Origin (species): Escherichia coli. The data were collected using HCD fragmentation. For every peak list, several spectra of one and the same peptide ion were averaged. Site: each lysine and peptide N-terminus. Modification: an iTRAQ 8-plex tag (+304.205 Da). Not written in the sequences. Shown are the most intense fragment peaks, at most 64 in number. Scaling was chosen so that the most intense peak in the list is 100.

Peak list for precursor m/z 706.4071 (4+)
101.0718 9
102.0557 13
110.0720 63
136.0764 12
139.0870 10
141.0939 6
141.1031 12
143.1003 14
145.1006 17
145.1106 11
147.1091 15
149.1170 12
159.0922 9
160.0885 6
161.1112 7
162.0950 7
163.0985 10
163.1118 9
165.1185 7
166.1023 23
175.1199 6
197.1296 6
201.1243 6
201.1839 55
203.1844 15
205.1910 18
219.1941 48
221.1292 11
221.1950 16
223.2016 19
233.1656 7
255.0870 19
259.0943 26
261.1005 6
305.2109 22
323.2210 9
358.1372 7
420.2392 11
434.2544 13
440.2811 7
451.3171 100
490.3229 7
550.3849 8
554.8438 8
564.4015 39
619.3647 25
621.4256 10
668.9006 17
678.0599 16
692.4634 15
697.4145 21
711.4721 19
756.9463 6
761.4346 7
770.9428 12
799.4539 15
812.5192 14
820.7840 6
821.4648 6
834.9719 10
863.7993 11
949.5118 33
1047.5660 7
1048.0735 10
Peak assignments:
- y1, 451.3171
- y2, 564.4015
- y3, 711.4721
- y4, 812.5192
- b1, 434.2544
- b3++, 490.3229
- b4++, 554.8438
- b5++, 619.3647
- b6++, 668.9006
- b7++, 697.4145
- b8++, 770.9428
- b9++, 799.4539
- b10++, 834.9719
- b12++, 949.5118
- b14-H2O++, 1047.5660
- internal GAND, 358.1372
- immonium E, 102.0557
- intact tag, 305.2109
- b14-H2O++ 13C, 1048.0735
Peptide call: ELKEEVGFGANDLTFLK
Match confidence: 99%
Mods: only the fixed ones; Intensity explained: 38%; Bonds covered: 14 of 16; Protein match: ADP compounds hydrolase NudE (nudE, P45799); Location: 95-111; Order not fixed by the main ion series: L2-K3, N11-D12